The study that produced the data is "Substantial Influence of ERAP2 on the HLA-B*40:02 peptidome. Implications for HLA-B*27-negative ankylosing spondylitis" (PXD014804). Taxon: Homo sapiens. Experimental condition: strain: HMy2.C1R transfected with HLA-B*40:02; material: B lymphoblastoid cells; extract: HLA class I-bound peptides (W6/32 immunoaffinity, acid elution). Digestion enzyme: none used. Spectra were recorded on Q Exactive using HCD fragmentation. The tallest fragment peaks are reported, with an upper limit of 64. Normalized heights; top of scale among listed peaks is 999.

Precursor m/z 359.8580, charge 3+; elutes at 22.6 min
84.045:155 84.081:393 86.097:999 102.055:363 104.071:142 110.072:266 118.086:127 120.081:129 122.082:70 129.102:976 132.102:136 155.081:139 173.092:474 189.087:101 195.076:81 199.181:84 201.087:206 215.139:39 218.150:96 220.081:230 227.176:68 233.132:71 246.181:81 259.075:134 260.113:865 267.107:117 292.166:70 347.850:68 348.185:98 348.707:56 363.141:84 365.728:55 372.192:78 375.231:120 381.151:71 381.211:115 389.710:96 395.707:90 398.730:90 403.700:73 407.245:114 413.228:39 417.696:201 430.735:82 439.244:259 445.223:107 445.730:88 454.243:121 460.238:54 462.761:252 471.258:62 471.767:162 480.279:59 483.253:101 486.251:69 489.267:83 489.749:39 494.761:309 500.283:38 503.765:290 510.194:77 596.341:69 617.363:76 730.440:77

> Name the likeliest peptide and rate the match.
{"AEM[+15.9949]LKENKV": 0.99}

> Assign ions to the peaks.
118.086 [y1] | 246.181 [y2] | 489.267 [y4] | 617.363 [y5] | 730.440 [y6] | 365.728 [y6(2+)] | 439.244 [y7(2+)] | 503.765 [y8(2+)] | 201.087 [b2] | 471.258 [y4-H2O] | 407.245 [y7-CH4SO(2+)] | 430.735 [y7-NH3(2+)] | 471.767 [y8-CH4SO(2+)] | 494.761 [y8-H2O(2+)] | 173.092 [a2] | 500.283 [internal-KENK] | 84.045 [imm. E-H2O] | 84.081 [imm. K-NH3] | 86.097 [imm. L/I] | 102.055 [imm. E]

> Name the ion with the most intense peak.
Ion imm. L/I is the peak at m/z 86.097: the immonium ion of leucine or isoleucine.

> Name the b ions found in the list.
b2.

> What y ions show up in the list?
y1, y2, y4, y5, y6, y7 and y8.

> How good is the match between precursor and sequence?
The error is -1.3 ppm relative to the theoretical m/z of 359.8585.